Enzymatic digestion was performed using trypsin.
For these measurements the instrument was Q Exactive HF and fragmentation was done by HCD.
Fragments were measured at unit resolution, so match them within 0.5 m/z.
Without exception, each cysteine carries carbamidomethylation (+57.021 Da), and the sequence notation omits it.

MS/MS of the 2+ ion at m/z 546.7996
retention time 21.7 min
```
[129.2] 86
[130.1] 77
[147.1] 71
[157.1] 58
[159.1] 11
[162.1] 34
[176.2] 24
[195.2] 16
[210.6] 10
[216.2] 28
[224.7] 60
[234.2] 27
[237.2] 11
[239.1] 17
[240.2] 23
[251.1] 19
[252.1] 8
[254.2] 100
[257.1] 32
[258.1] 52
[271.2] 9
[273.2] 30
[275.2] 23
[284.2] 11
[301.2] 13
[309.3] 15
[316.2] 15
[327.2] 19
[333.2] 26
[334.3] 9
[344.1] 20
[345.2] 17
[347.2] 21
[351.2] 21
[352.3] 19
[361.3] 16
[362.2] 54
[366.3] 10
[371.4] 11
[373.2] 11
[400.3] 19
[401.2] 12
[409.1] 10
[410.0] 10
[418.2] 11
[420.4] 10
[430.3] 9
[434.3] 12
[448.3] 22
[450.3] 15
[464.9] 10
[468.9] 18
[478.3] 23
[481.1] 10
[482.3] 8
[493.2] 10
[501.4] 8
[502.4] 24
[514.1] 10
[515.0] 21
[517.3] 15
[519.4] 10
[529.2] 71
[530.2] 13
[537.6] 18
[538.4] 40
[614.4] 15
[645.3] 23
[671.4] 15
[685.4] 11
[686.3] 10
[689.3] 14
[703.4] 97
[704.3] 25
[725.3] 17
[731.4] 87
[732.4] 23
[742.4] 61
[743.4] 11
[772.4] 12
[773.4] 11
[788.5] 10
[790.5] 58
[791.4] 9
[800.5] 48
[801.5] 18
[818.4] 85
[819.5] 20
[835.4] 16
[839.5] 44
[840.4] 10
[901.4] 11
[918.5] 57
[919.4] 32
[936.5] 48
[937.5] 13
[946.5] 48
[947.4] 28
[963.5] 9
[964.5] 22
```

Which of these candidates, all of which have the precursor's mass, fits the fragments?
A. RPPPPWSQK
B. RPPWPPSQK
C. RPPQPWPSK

Answer A: RPPPPWSQK. Tally of matched b and y ions: 20 for A, 17 for B and 15 for C.

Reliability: very strong
What each peak is:
y1: 147.1
y2: 275.2
y3: 362.2
y5: 645.3
y6: 742.4
y7: 839.5
y8: 936.5
y8²⁺: 468.9
b2: 254.2
b3: 351.2
b4: 448.3
b4²⁺: 224.7
b6: 731.4
b7: 818.4
b8: 946.5
y2-H2O: 257.1
y6-NH3: 725.3
b3-H2O: 333.2
a1 or y1-H2O: 129.2
W immonium: 159.1
b6 isotope: 732.4
y6 isotope: 743.4
b7 isotope: 819.5
y7 isotope: 840.4
y8 isotope: 937.5
b8 isotope: 947.4